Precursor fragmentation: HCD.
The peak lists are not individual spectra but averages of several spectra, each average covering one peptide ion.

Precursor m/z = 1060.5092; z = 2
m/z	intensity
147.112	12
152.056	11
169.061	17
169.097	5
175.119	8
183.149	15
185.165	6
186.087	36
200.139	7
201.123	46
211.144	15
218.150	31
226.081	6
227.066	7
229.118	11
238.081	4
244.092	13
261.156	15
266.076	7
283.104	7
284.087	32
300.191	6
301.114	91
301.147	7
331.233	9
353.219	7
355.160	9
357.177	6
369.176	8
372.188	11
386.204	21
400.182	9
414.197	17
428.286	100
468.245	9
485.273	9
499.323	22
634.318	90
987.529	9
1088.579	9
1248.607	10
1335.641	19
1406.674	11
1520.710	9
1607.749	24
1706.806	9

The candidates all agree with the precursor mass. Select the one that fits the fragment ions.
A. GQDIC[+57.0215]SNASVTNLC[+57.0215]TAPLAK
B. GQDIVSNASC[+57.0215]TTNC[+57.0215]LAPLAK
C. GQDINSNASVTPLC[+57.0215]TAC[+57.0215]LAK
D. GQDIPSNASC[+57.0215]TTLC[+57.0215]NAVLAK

B, that is, GQDIVSNASC[+57.0215]TTNC[+57.0215]LAPLAK.

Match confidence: 99%
What each peak is:
m/z 147.112: y1
m/z 169.061: b2-NH3
m/z 169.097: internal AP
m/z 183.149: internal PL-CO
m/z 186.087: b2
m/z 200.139: y2-H2O
m/z 201.123: y2-NH3
m/z 211.144: internal PL
m/z 218.150: y2
m/z 229.118: internal DI
m/z 244.092: internal QD
m/z 283.104: b3-H2O
m/z 284.087: b3-NH3
m/z 300.191: internal IVS
m/z 301.114: b3
m/z 301.147: internal VSN
m/z 331.233: y3
m/z 353.219: internal APLA
m/z 357.177: internal QDI
m/z 372.188: internal VSNA
m/z 386.204: a4
m/z 414.197: b4
m/z 428.286: y4
m/z 499.323: y5
m/z 987.529: y9
m/z 1088.579: y10
m/z 1248.607: y11
m/z 1335.641: y12
m/z 1406.674: y13
m/z 1520.710: y14
m/z 1607.749: y15
m/z 1706.806: y16